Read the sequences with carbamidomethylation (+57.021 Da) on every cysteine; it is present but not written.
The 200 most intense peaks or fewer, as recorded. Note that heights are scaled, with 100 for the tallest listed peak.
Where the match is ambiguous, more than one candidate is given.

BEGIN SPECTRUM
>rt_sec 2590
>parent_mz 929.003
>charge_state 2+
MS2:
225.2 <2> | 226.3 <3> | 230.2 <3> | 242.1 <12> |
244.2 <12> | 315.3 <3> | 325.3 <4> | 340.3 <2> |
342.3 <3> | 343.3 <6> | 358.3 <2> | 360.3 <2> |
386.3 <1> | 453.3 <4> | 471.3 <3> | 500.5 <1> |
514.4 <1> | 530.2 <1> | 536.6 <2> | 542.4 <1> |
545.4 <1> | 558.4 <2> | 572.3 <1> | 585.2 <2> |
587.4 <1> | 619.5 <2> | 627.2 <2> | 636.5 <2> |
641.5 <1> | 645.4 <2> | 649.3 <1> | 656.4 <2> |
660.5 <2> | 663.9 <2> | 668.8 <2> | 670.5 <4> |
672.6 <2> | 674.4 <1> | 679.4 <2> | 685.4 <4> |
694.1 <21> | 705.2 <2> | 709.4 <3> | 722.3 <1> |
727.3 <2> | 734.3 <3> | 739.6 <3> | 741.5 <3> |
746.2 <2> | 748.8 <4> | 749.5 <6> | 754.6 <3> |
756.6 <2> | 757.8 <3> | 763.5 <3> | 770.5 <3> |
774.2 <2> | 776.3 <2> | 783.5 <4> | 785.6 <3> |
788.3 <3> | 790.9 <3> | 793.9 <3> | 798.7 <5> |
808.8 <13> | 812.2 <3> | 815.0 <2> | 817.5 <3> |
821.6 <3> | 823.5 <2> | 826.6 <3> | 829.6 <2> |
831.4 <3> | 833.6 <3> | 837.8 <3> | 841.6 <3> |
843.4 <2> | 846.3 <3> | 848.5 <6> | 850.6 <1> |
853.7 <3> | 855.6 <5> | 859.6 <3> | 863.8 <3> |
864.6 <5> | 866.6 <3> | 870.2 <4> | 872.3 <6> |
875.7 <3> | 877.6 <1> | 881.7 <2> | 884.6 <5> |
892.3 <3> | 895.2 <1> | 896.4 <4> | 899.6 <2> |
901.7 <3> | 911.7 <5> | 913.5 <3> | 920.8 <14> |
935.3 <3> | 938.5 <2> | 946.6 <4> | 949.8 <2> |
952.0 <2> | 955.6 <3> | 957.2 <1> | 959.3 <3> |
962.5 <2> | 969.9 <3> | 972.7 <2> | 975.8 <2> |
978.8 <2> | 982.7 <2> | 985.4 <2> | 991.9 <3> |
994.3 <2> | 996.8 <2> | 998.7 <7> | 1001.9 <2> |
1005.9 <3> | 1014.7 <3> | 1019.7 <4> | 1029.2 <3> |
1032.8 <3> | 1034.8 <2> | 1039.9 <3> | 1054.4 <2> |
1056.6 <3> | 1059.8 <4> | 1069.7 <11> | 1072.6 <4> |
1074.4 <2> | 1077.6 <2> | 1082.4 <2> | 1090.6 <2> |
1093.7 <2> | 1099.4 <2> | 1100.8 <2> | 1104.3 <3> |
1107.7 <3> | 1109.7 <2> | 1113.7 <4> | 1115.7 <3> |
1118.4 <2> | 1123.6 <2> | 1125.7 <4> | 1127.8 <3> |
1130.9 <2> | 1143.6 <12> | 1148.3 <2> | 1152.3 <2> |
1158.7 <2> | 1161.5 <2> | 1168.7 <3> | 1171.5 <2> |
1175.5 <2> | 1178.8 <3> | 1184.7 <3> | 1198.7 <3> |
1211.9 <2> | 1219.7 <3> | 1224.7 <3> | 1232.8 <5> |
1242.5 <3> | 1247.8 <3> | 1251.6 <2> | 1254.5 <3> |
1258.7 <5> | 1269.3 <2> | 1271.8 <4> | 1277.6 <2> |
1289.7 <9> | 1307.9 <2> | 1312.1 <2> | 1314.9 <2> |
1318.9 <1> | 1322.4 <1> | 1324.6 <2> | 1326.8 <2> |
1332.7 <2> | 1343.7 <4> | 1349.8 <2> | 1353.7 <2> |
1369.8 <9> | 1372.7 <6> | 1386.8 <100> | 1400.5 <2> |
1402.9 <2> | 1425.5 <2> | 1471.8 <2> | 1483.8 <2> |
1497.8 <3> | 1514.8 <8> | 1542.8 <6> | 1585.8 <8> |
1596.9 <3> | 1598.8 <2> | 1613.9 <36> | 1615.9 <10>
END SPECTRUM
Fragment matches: 244.2 y2, 670.5 y6, 783.5 y7, 884.6 y8, 1069.7 y10, 1232.8 y11, 1289.7 y12, 1386.8 y13, 694.1 y13 2+, 1514.8 y14, 1615.9 y15, 808.8 y15 2+, 242.1 b2, 343.3 b3, 471.3 b4, 1343.7 b12, 1471.8 b13, 1542.8 b14, 1613.9 b15, 866.6 y8-H2O, 1271.8 y12-H2O, 1369.8 y13-NH3, 1497.8 y14-NH3, 325.3 b3-H2O, 453.3 b4-H2O, 770.5 b7-H2O, 955.6 b9-H2O, 1056.6 b10-H2O, 1596.9 b15-NH3, 1585.8 a15, 920.8 prec-NH3 2+
Peptide: IQTQPGYANTLRQAAPK
Posterior probability: 0.99
Modified residues: none; Calculated mass: 1855.9904 Da; Share of listed intensity explained: 43%; Backbone bonds with an ion: 13 of 16; From protein: Solute carrier family 25 member 3 (SLC25A3, A0A6J0UIA8); Protein positions: 189-205; Species: Pogona vitticeps; Residues whose order the peaks leave open: I1-Q2, A8-N9, P16-K17

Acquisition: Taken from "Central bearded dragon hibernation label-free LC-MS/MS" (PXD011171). Species sampled: Pogona vitticeps. The protease used was trypsin. The data come from Orbitrap Fusion Lumos. The fragment scans are low resolution (about ±0.5 m/z).